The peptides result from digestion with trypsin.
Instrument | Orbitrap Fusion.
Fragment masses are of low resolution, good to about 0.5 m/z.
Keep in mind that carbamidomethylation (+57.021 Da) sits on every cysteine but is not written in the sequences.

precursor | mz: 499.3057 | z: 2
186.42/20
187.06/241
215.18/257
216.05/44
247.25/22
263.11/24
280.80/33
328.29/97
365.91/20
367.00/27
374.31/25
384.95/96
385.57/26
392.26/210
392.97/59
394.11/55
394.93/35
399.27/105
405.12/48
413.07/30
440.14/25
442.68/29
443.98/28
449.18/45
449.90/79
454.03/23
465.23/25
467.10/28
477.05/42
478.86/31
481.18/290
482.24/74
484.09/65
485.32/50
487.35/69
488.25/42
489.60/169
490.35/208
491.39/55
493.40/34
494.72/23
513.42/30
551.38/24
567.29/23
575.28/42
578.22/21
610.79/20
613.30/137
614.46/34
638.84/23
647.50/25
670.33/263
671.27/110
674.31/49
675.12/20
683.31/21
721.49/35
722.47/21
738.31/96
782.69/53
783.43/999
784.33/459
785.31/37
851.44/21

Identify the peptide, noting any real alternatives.
TILGPAANIK
Confidence: 99%

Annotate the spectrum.
374.31 (y3), 613.30 (y6), 670.33 (y7), 783.43 (y8), 392.26 (y8++), 215.18 (b2), 328.29 (b3), 738.31 (b8), 851.44 (b9), 187.06 (a2), 490.35 (p-H2O++), 614.46 (y6 isotope), 671.27 (y7 isotope), 784.33 (y8 isotope)

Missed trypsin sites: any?
There are none.

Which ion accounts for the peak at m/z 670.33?
That peak, m/z 670.33, is y7: the last 7 residues (GPAANIK), charge 1+.

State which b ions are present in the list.
b2, b3, b8 and b9.